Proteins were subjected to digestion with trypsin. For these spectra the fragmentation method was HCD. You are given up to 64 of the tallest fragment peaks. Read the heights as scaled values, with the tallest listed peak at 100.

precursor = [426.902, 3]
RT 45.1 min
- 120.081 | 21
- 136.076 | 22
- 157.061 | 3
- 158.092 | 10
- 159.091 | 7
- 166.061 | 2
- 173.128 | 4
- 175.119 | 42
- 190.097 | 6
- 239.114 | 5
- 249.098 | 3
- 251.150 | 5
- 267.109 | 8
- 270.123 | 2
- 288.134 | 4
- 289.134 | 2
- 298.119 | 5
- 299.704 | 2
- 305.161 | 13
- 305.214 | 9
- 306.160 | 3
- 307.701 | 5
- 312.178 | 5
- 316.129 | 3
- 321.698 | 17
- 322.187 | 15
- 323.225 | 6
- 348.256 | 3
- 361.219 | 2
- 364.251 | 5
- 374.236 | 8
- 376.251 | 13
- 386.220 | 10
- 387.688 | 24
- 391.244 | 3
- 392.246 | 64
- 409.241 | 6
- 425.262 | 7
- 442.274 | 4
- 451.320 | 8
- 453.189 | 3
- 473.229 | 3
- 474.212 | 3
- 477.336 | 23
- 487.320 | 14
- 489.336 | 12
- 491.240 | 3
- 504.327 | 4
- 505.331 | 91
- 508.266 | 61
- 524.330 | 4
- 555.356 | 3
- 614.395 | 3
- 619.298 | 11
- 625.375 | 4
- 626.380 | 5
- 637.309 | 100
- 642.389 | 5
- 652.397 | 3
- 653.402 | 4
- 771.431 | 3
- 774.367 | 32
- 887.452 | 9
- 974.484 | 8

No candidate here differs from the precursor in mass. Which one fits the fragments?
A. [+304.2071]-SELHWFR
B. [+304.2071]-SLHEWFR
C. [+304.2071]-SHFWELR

The peptide is [+304.2071]-SLHEWFR (B).

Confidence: 99%
Labelled peaks: {"y1": 175.119, "y2": 322.187, "y3": 508.266, "y4": 637.309, "y5": 774.367, "y5++": 387.688, "y6": 887.452, "b1": 392.246, "b2": 505.331, "b3": 642.389, "b3++": 321.698, "b4": 771.431, "b4++": 386.220, "y1-NH3": 158.092, "y2-NH3": 305.161, "y3-NH3": 491.240, "y4-H2O": 619.298, "b2-H2O": 487.320, "a1": 364.251, "a2": 477.336, "a3": 614.395, "int(HE-CO)": 239.114, "int(HE-H2O)": 249.098, "int(LH)": 251.150, "int(HE)": 267.109, "int(EW-CO)": 288.134, "int(EW-H2O)": 298.119, "int(EW)": 316.129, "int(HEW)": 453.189, "immonium F": 120.081, "immonium W": 159.091, "intact tag": 305.214}